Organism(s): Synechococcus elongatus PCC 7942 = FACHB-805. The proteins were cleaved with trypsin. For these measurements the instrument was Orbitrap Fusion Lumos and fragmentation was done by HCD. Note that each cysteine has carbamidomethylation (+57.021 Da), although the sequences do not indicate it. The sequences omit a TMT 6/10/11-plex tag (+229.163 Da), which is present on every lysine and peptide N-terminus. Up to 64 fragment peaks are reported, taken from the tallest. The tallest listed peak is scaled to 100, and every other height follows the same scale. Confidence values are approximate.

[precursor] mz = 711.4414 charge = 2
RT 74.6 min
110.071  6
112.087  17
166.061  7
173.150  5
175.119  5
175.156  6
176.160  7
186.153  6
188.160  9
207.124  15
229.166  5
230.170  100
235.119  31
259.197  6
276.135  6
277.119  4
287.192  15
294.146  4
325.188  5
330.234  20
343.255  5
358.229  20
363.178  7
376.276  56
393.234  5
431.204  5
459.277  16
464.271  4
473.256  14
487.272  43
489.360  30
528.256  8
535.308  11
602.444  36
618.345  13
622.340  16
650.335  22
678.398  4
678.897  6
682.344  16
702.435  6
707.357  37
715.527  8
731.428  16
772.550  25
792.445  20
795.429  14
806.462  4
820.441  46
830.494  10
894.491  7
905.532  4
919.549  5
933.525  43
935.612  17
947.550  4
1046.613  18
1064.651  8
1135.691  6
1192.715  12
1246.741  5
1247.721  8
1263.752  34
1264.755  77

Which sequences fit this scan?
GAEYGILIK
Confidence: 99%
Other possibilities: none

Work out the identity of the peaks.
ion	m/z
cleaved tag	230.17
a1	259.20
b1	287.19
a2	330.23
b2	358.23
y1	376.28
a3	459.28
b3	487.27
y2	489.36
y3	602.44
a4	622.34
b4	650.34
parent-H2O^2	702.44
b5	707.36
y4	715.53
y5	772.55
a6	792.45
b6	820.44
a7	905.53
b7	933.53
y6	935.61
b8	1046.61
y7	1064.65
y8	1135.69